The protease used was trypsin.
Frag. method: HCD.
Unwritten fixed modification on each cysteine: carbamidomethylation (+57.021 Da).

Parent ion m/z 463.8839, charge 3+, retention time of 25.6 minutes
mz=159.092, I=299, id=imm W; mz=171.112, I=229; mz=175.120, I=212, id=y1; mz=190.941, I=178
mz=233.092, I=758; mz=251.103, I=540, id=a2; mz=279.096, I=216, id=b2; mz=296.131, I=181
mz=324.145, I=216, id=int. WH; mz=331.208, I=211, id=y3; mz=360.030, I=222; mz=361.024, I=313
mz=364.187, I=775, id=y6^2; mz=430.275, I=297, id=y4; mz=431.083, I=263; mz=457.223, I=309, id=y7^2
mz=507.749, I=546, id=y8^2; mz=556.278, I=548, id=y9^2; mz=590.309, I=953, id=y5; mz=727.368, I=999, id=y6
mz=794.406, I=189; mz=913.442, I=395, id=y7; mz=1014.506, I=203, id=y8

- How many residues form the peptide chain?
  Peptide length = 11 residues.

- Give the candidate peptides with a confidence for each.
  {"YDPTWHCVVGR": "99%"}

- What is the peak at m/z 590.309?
  Assignment for m/z 590.309: y5, i.e. the last 5 residues (CVVGR), charge 1+.

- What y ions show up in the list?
  y1, y3, y4, y5, y6, y7, y8 and y9.

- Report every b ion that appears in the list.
  b2.